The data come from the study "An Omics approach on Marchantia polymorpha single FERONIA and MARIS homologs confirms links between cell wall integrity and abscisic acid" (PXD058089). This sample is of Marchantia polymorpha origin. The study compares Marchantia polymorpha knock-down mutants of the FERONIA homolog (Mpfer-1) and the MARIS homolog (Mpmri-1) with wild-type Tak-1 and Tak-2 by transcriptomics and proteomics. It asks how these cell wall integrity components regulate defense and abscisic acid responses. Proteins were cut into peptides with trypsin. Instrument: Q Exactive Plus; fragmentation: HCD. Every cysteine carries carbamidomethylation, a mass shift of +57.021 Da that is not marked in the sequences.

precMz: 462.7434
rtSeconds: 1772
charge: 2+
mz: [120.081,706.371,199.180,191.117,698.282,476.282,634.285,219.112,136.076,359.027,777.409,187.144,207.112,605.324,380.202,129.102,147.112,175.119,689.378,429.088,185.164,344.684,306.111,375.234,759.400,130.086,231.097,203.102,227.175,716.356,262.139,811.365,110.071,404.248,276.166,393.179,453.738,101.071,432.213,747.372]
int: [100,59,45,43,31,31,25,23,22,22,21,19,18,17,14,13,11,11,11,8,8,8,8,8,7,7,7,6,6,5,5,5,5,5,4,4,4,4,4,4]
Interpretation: FATETVTR (99%)
Mass error: +1.1 ppm
Stretches of unproven order: none
Matched peaks:
m/z 120.081: Imm-F
m/z 175.119: y1
m/z 191.117: a2
m/z 203.102: internal TE-28
m/z 219.112: b2
m/z 231.097: internal TE
m/z 276.166: y2
m/z 344.684: y6-18^2+
m/z 375.234: y3
m/z 380.202: y7-18^2+
m/z 453.738: precursor-18^2+
m/z 476.282: y4
m/z 605.324: y5
m/z 706.371: y6
m/z 759.400: y7-18
m/z 777.409: y7